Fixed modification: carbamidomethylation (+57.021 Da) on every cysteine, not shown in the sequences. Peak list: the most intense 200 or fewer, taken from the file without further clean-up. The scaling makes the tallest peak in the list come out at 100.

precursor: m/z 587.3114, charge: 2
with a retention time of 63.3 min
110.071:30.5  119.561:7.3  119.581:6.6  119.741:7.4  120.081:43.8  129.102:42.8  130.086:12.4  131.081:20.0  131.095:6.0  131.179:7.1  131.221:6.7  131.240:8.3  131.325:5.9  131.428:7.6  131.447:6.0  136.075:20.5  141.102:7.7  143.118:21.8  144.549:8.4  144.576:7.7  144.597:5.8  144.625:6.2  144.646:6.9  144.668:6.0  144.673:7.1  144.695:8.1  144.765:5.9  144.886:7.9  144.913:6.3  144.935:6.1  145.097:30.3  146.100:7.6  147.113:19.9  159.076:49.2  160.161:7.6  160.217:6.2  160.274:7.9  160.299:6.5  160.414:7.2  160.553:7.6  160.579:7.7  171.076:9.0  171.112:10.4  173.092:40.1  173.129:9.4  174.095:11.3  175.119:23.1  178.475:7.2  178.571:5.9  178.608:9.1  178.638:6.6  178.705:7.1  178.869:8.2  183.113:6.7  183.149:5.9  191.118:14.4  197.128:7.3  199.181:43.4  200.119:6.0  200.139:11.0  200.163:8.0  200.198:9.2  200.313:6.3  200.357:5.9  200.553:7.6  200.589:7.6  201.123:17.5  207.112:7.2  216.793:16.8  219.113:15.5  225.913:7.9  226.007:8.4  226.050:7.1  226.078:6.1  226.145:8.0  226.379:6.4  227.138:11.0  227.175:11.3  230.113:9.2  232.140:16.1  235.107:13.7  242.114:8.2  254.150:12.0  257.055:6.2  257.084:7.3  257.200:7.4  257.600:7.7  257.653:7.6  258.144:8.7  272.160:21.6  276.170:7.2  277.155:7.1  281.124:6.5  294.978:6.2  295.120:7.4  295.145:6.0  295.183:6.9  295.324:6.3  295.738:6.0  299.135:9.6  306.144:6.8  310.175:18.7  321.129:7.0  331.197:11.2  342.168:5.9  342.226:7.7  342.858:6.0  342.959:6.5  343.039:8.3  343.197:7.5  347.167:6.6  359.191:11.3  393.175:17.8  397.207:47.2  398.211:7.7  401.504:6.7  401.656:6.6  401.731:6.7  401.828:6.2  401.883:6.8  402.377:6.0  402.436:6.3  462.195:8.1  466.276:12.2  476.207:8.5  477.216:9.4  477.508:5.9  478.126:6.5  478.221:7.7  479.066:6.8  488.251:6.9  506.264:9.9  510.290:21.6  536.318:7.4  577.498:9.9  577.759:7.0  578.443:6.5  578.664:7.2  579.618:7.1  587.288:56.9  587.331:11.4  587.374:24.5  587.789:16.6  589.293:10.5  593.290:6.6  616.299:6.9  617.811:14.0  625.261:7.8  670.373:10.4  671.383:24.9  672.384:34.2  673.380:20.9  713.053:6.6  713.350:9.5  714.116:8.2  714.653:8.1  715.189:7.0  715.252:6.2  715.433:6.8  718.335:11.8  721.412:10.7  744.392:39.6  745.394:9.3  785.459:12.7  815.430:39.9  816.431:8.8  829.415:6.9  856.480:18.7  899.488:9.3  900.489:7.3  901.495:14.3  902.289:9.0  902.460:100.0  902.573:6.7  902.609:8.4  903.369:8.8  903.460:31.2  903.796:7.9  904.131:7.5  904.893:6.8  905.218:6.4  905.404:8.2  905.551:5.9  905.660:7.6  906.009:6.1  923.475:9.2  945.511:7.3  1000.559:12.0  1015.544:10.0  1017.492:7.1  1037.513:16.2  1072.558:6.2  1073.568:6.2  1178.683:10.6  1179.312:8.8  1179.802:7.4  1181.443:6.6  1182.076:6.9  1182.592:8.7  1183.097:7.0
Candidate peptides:
1) TGLSAAYISYK | confident, 99%
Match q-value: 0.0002 | Source protein: NADH dehydrogenase subunits 2, 5, and related proteins (A0A0F7SF89) | Protein positions: 355-365 | Precursor neutral mass: 1172.608 Da | Order taken from the database: A6-Y7
What each peak is: y1 +K at 147.113, y2 +Y at 310.175, y3 +S at 397.207, y4 +I at 510.290, y6 +AY at 744.392, y7 +A at 815.430, y8 +S at 902.460, y9 +L at 1015.544, y10 +G at 1072.558, b2 +TG at 159.076, b3 +L at 272.160, b4 +S at 359.191, y1-H2O at 129.102, y1-NH3 at 130.086, b3-H2O at 254.150, a2 at 131.081, a4 at 331.197, int. SAA at 230.113, int. GLS at 258.144, int. AAY at 306.144, int. LSAA at 343.197, int. SAAY at 393.175, Y immonium at 136.075, y3 iso1 at 398.211, y6 iso1 at 745.394, y7 iso1 at 816.431, y10 iso1 at 1073.568

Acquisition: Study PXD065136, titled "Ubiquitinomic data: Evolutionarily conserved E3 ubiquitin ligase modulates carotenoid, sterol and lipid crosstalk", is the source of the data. The sample was taken from Phaffia rhodozyma. Sample conditions: strain: CBS 6938; genotype: wild type; material: cells; time: 12 h culture; extract: K-ε-GG ubiquitin remnant peptide enrichment. Cleaved with trypsin. The spectra come from Q Exactive HF-X, and fragmentation was by HCD.